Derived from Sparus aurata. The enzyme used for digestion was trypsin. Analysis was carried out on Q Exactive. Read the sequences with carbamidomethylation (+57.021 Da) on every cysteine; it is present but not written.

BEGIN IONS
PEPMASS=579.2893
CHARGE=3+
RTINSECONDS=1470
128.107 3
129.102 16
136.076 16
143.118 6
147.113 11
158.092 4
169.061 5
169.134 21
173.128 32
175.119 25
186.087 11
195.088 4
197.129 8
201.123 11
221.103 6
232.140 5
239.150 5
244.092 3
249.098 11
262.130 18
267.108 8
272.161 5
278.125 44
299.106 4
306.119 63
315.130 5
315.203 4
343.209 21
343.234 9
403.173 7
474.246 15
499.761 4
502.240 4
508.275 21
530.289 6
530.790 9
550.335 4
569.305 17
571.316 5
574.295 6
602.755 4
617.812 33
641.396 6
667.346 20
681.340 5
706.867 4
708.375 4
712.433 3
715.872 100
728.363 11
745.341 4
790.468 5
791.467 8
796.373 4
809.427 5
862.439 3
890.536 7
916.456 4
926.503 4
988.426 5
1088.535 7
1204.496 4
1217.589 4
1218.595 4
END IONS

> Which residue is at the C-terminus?
R (arginine).

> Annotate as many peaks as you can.
y1 175.12 | y3 343.21 | y5 569.31 | y10++ 574.30 | y11++ 617.81 | y12++ 667.35 | y13++ 715.87 | b2 169.06 | b3 306.12 | b4 403.17 | b5 502.24 | y1-NH3 158.09 | y6-NH3 708.38 | y7-NH3 809.43 | y11-NH3 1217.59 | y13-H2O++ 706.87 | a3 278.13 | a5 474.25 | int PV-CO 169.13 | int GH 195.09 | int PV 197.13 | Imm-Y 136.08 | y11-NH3 isotope 1218.60

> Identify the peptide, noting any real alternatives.
[-17.0265]-QGHPVSGTYTRPEPAR
Estimated probability: 99%
Probably co-isolated: TVAVYSEQDTGQM[+15.9949]HR, charge 3, m/z 579.93; its peaks: b2 201.12 | b3 272.16 | y6 745.34 | y8 988.43 | y10 1204.50